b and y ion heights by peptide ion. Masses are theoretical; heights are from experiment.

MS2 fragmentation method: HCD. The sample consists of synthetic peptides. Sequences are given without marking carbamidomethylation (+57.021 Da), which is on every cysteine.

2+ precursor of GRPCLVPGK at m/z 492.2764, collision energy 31
147.113 <0.160> [y1]  204.134 <0.220> [y2]
214.130 <0.040> [b2]  292.652 <0.060> [b5^2+]
301.187 <0.960> [y3]  342.187 <0.050> [b6^2+]
385.715 <0.020> [y7^2+]  390.713 <0.010> [b7^2+]
400.255 <0.030> [y4]  471.213 <0.060> [b4]
584.297 <0.280> [b5]  683.366 <1.000> [b6]
770.423 <0.030> [y7]  837.440 <0.100> [b8]

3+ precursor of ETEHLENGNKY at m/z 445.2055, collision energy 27
182.081 <0.461> [y1]  231.098 <0.062> [b2]
241.124 <0.077> [y4^2+]  249.103 <0.108> [b4^2+]
298.145 <0.108> [y5^2+]  310.176 <0.246> [y2]
424.219 <0.200> [y3]  427.188 <0.077> [b7^2+]
481.241 <0.708> [y4]  487.738 <0.231> [y8^2+]
552.259 <0.215> [y9^2+]  595.283 <1.000> [y5]
602.783 <0.292> [y10^2+]  724.326 <0.092> [y6]
837.410 <0.077> [y7]

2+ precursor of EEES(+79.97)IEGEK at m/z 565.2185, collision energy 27
147.113 <0.260> [y1]  259.092 <0.150> [b2]
276.155 <0.070> [y2]  333.177 <0.800> [y3]
436.176 <0.130> [y7^2+]  462.219 <1.000> [y4]
500.697 <0.040> [y8^2+]  575.304 <0.130> [y5]
742.302 <0.300> [y6]  871.344 <0.110> [y7]

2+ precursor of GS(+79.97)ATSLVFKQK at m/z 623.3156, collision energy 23
147.113 <0.390> [y1]  275.171 <0.300> [y2]
403.266 <0.320> [y3]  475.787 <0.250> [y8^2+]
511.306 <0.900> [y9^2+]  550.335 <1.000> [y4]
649.403 <0.900> [y5]  762.487 <0.350> [y6]
849.519 <0.620> [y7]  950.567 <0.330> [y8]
1099.518 <0.110> [b10]

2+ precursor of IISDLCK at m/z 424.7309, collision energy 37
147.113 <0.130> [y1]  227.175 <0.070> [b2]
307.143 <1.000> [y2]  420.228 <0.310> [y3]
429.234 <0.030> [b4]  535.254 <0.100> [y4]
622.286 <0.470> [y5]  735.371 <0.120> [y6]

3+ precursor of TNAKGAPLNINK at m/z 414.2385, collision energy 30
147.113 <0.160> [y1]  244.645 <0.010> [y4^2+]
261.156 <0.730> [y2]  272.148 <0.050> [b6^2+]
320.674 <0.140> [b7^2+]  349.713 <0.660> [y6^2+]
374.240 <0.280> [y3]  415.230 <0.130> [b4]
472.251 <0.110> [b5]  477.790 <0.050> [y9^2+]
488.283 <1.000> [y4]  543.289 <0.640> [b6]
570.330 <0.050> [y11^2+]  601.367 <0.520> [y5]
640.341 <0.090> [b7]  698.420 <0.730> [y6]
753.425 <0.060> [b8]  769.457 <0.030> [y7]
826.478 <0.130> [y8]  867.468 <0.020> [b9]

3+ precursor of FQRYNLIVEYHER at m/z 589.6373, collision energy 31
175.119 <0.110> [y1]  221.114 <0.040> [y3^2+]
276.134 <0.010> [b2]  302.646 <0.090> [y4^2+]
304.162 <0.060> [y2]  355.174 <0.150> [b5^2+]
367.167 <0.040> [y5^2+]  411.716 <0.220> [b6^2+]
416.701 <0.170> [y6^2+]  432.235 <0.030> [b3]
441.220 <0.150> [y3]  468.259 <0.050> [b7^2+]
473.243 <0.030> [y7^2+]  517.793 <0.020> [b8^2+]
595.299 <0.020> [b4]  604.284 <0.370> [y4]
709.342 <0.280> [b5]  733.326 <0.590> [y5]
746.389 <0.040> [y11^2+]  810.418 <0.040> [y12^2+]
822.426 <0.750> [b6]  832.395 <1.000> [y6]
935.510 <0.260> [b7]  945.479 <0.130> [y7]
1034.578 <0.060> [b8]  1163.621 <0.050> [b9]
1326.684 <0.010> [b10]

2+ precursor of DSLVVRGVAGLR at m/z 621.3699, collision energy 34
175.119 <0.350> [y1]  203.066 <0.060> [b2]
288.203 <0.010> [y2]  316.150 <0.140> [b3]
345.224 <0.030> [y3]  364.730 <0.020> [y7^2+]
414.264 <0.020> [y8^2+]  415.219 <0.090> [b4]
416.262 <0.030> [y4]  463.798 <0.020> [y9^2+]
514.287 <0.010> [b5]  515.330 <0.020> [y5]
520.340 <0.030> [y10^2+]  563.856 <1.000> [y11^2+]
572.352 <0.160> [y6]  670.388 <0.030> [b6]
826.478 <0.020> [b8]  897.515 <0.020> [b9]
954.537 <0.050> [b10]  1067.621 <0.060> [b11]

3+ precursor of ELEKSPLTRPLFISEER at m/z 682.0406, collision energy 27
175.119 <0.097> [y1]  243.134 <0.161> [b2]
304.162 <0.290> [y2]  372.177 <0.065> [b3]
500.271 <0.065> [b4]  527.798 <0.065> [b9^2+]
587.304 <0.097> [b5]  624.341 <0.065> [y10^2+]
633.320 <0.032> [y5]  729.409 <0.968> [y12^2+]
772.925 <1.000> [y13^2+]  836.973 <0.419> [y14^2+]
870.980 <0.097> [b15^2+]  901.494 <0.419> [y15^2+]
990.525 <0.065> [y8]

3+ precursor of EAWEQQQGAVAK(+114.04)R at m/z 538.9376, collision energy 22
201.087 <0.280> [b2]  294.185 <0.190> [y4^2+]
329.703 <0.110> [y5^2+]  358.214 <0.210> [y6^2+]
387.166 <0.150> [b3]  417.257 <0.200> [y2]
422.243 <0.230> [y7^2+]  486.273 <0.410> [y8^2+]
488.294 <0.770> [y3]  550.302 <0.830> [y9^2+]
587.362 <0.680> [y4]  614.823 <1.000> [y10^2+]
658.399 <0.230> [y5]  707.863 <0.760> [y11^2+]
715.421 <0.700> [y6]  843.480 <0.130> [y7]
1028.443 <0.140> [b9]